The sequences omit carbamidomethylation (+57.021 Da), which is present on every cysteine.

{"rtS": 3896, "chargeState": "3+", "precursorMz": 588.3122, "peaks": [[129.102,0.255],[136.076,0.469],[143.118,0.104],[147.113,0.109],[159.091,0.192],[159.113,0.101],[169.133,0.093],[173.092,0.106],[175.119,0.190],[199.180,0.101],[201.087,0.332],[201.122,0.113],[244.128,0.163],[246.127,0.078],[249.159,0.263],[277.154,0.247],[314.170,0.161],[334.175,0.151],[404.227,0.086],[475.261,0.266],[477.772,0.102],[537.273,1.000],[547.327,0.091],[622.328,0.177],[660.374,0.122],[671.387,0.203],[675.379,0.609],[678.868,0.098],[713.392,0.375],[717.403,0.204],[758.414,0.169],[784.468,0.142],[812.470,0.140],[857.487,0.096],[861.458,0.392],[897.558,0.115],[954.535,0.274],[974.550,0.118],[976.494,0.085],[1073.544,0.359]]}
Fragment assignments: 136.08 is immonium Y | 175.12 is y(1) | 244.13 is b(3) | 334.18 is int(YLG) | 537.27 is y(9)++ | 622.33 is y(11)++ | 660.37 is y(5) | 678.87 is y(12)++ | 976.49 is y(8) | 1073.54 is y(9)
Sequence: SGVYLGLPGCVEKLDR
Certainty: fairly high
Elemental formula: C77H127N21O24S
Error: +3.6 ppm
Bonds covered: 7 of 15
Species: Nasonia vitripennis
Precursor neutral mass: 1761.915 Da
Stretches of unproven order: S1-V3, G6-L7, G9-V11, E12-D15

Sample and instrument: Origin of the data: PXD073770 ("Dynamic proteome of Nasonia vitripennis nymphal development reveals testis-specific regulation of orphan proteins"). The analysed material came from Nasonia vitripennis. Protein digestion was performed with trypsin. Acquisition was done on Q Exactive HF.